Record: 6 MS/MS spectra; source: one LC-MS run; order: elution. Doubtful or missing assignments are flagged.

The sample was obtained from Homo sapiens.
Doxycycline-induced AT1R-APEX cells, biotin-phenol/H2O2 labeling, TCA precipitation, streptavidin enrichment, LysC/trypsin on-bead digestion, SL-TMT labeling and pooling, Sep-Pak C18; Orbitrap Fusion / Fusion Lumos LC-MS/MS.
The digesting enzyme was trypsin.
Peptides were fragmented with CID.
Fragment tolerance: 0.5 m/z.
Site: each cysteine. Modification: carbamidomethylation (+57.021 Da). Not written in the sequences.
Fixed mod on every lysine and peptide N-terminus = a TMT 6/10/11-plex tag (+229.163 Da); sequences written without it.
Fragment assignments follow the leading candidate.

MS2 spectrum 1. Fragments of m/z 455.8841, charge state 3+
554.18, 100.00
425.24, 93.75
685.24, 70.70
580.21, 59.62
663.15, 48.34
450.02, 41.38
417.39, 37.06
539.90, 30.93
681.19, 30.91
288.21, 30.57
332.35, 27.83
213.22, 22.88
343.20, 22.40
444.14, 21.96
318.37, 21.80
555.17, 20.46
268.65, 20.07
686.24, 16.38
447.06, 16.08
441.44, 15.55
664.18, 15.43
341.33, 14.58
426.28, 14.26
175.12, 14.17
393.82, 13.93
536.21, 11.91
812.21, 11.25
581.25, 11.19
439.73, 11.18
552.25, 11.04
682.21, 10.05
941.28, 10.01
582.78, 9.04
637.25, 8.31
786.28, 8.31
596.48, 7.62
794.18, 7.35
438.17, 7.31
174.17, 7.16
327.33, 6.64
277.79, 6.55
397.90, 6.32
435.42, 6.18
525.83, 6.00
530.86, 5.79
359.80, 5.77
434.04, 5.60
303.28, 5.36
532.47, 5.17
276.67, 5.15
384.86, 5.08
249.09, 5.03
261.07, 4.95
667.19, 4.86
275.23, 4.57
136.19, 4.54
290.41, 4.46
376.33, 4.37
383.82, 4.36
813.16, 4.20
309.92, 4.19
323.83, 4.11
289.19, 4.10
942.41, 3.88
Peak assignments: 175.12 [y1+] | 425.24 [y3+] | 213.22 [y3++] | 554.18 [y4+] | 277.79 [y4++] | 685.24 [y5+] | 343.20 [y5++] | 786.28 [y6+] | 393.82 [y6++] | 539.90 [y8++] | 552.25 [b7++] | 536.21 [y4-H2O+] | 268.65 [y4-H2O++] | 136.19 [imm(Y)] | 426.28 [y3+ isotope] | 555.17 [y4+ isotope] | 686.24 [y5+ isotope]
Peptide call: GEYTMEYSR via the M+1 peak
Assignment confidence: near certain, 98%
Modified residues: only the fixed ones
Species: Homo sapiens
Measured neutral mass: 1364.630 Da (M+1 peak)
Order not shown by the fragments: E2-Y3

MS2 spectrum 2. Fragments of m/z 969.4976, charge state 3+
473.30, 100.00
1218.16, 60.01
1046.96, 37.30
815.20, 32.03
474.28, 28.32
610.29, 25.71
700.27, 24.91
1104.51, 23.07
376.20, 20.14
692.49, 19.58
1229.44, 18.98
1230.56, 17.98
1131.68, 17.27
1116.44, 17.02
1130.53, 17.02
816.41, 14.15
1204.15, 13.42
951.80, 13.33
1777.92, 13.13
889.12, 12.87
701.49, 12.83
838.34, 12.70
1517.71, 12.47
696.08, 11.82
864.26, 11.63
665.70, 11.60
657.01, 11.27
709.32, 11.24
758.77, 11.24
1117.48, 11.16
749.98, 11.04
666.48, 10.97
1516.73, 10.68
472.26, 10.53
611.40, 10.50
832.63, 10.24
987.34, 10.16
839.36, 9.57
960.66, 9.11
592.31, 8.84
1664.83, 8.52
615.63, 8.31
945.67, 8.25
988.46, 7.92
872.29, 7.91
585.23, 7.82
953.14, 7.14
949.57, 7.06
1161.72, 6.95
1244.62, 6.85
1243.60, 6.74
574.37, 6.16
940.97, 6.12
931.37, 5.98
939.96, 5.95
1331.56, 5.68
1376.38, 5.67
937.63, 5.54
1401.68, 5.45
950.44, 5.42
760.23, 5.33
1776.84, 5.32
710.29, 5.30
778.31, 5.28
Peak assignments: 376.20 [y1+] | 473.30 [y2+] | 610.29 [y3+] | 709.32 [y4+] | 838.34 [y5+] | 1130.53 [y7+] | 1243.60 [y8+] | 696.08 [y9++] | 960.66 [y14++] | 1046.96 [y16++] | 1104.51 [y17++] | 1161.72 [y18++] | 1218.16 [y19++] | 472.26 [b2+] | 585.23 [b3+] | 700.27 [b4+] | 815.20 [b5+] | 872.29 [b6+] | 987.34 [b7+] | 1116.44 [b8+] | 1229.44 [b9+] | 665.70 [b10++] | 1401.68 [b11+] | 1516.73 [b12+] | 758.77 [b12++] | 832.63 [b13++] | 1776.84 [b14+] | 889.12 [b14++] | 592.31 [y3-H2O+] | 949.57 [y6-H2O+] | 657.01 [b10-H2O++] | 749.98 [b12-H2O++] | 474.28 [y2+ isotope] | 611.40 [y3+ isotope] | 710.29 [y4+ isotope] | 988.46 [b7+ isotope] | 1117.48 [b8+ isotope] | 1230.56 [b9+ isotope] | 1517.71 [b12+ isotope]
Peptide call: IEIDN(+0.98)GDELTADFLYEEVHPK
Assignment confidence: near certain, 98%
Modified residues: deamidation on N5
Species: Homo sapiens
Measured neutral mass: 2905.471 Da
Order not shown by the fragments: I1-E2, Y15-E16

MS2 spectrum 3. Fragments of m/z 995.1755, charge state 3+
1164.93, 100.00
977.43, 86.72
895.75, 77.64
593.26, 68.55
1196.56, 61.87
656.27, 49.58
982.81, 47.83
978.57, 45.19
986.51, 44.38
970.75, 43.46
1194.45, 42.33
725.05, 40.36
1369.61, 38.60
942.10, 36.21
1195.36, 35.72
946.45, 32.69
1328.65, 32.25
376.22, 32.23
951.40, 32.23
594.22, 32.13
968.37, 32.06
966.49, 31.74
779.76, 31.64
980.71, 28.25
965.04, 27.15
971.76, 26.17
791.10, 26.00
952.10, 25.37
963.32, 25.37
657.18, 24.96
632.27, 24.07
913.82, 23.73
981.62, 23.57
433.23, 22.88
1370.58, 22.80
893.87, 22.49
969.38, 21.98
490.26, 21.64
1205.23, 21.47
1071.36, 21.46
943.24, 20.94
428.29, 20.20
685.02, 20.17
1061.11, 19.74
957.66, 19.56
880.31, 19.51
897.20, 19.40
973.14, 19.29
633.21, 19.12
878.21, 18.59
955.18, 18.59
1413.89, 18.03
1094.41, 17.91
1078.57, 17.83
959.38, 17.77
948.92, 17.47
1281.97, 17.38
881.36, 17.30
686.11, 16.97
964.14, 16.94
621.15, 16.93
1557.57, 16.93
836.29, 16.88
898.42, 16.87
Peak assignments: 593.26 [y5+] | 1194.45 [y11+] | 1557.57 [y14+] | 779.76 [y14++] | 893.87 [y16++] | 957.66 [y17++] | 1071.36 [y19++] | 1164.93 [y21++] | 428.29 [b2+] | 656.27 [b4+] | 895.75 [b14++] | 946.45 [b15++] | 1196.56 [b20++] | 594.22 [y5+ isotope] | 657.18 [b4+ isotope] | 1195.36 [y11+ isotope]
Peptide call: VVLDGEEVQIDILDTAGQEDYAAIR + a sodium ion in place of a proton (+21.982 Da) (site open)
Assignment confidence: toss-up, 40%
Alternative assignments: other (toss-up, 60%)
Measured neutral mass: 2982.505 Da

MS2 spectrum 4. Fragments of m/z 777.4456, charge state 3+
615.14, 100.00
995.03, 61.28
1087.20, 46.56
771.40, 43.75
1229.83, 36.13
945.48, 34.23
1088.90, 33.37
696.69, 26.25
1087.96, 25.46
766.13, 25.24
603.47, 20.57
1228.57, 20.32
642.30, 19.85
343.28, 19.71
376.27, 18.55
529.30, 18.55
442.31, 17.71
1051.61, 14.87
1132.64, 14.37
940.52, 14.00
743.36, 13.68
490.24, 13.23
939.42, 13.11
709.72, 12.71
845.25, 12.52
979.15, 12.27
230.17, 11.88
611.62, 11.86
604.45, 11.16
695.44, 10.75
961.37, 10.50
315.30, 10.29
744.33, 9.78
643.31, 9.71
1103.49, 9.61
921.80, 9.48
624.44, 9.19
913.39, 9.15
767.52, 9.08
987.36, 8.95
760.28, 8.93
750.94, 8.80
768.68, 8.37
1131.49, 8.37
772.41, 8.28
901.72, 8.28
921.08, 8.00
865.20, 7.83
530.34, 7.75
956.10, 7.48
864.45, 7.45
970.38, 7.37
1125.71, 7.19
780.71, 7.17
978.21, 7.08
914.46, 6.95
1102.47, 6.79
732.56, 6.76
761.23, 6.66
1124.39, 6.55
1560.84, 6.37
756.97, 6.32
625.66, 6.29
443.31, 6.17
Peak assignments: no assignments
Peptide call: no confident match
Measured neutral mass: 2329.315 Da

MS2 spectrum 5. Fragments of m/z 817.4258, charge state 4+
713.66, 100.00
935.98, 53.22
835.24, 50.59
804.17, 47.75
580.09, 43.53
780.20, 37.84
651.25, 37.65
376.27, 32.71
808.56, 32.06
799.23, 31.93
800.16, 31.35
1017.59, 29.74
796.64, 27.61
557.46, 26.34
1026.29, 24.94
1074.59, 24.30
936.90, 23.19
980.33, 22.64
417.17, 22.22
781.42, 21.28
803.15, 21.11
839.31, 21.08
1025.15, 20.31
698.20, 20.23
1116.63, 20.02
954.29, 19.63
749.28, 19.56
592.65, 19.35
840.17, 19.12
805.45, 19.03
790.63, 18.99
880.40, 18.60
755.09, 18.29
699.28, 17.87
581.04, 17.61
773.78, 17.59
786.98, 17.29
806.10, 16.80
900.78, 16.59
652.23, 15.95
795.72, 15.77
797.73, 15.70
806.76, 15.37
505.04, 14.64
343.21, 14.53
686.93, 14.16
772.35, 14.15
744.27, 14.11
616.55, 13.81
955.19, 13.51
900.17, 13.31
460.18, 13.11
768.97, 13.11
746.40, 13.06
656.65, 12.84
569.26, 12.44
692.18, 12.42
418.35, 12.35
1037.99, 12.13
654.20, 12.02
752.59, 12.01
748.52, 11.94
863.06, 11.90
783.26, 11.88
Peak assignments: no assignments
Peptide call: unidentified
Measured neutral mass: 3265.674 Da

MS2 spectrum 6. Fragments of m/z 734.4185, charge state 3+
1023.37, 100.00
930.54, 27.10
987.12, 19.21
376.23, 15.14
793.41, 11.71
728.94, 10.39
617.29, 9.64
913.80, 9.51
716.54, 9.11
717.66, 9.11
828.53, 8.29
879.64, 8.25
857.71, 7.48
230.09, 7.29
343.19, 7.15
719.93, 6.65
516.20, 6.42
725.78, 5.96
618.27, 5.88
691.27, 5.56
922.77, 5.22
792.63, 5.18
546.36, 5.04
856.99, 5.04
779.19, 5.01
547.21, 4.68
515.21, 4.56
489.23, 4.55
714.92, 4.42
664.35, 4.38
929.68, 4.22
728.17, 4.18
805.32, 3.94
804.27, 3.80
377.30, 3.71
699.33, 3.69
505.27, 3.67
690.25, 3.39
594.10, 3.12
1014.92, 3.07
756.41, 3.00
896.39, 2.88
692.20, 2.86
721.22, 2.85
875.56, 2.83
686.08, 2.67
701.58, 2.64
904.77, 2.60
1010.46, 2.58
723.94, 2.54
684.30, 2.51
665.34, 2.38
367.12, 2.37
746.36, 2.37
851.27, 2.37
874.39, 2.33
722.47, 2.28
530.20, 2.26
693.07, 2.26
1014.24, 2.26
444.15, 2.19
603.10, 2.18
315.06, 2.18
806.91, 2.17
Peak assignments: 376.23 [y1+] | 489.23 [y2+] | 546.36 [y3+] | 617.29 [y4+] | 896.39 [y6+] | 505.27 [y7++] | 699.33 [y10++] | 879.64 [y13++] | 343.19 [b1+] | 444.15 [b2+] | 691.27 [b4+] | 793.41 [b11++] | 828.53 [b12++] | 913.80 [b14++] | 377.30 [y1+ isotope] | 692.20 [b4+ isotope]
Peptide call: ITSCIFQLLQEAGIK, carrying a sodium ion in place of a proton (+21.982 Da) at an undetermined site
Assignment confidence: very likely, 90%
Species: Homo sapiens
Measured neutral mass: 2200.234 Da